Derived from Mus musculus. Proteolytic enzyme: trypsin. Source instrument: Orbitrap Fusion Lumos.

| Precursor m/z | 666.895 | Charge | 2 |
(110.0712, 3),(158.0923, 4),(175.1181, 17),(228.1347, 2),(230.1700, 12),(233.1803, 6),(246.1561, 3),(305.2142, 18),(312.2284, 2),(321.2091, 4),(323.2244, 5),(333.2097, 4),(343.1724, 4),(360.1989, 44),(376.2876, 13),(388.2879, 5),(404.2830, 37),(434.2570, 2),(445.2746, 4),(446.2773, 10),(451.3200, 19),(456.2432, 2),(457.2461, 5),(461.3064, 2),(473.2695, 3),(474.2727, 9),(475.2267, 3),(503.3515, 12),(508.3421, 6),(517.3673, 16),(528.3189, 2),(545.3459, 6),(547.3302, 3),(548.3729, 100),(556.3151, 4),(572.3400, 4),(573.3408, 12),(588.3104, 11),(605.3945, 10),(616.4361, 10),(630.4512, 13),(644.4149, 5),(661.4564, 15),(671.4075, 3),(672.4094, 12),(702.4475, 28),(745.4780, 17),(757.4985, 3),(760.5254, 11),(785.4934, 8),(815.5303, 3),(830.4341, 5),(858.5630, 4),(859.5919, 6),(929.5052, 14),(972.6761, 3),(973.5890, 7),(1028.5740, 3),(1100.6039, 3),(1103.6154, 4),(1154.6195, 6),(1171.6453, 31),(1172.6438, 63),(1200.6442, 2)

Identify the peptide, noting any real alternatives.
* (+304.21)-VVLEIDNAR	firm, 99%

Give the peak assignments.
158.0923: y1-NH3, 175.1181: y1, 246.1561: y2, 305.2142: whole tag, 343.1724: y3-NH3, 360.1989: y3, 376.2876: a1, 404.2830: b1, 475.2267: y4, 503.3515: b2, 588.3104: y5, 616.4361: b3, 745.4780: b4, 830.4341: y7, 858.5630: b5, 929.5052: y8, 973.5890: b6

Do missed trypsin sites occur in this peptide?
Missed cleavages: none.

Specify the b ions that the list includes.
b1, b2, b3, b4, b5 and b6.

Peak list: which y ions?
y1, y2, y3, y4, y5, y7 and y8.

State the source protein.
Keratin, type I cytoskeletal 15 (Krt15, Q61414), residues 170 to 178.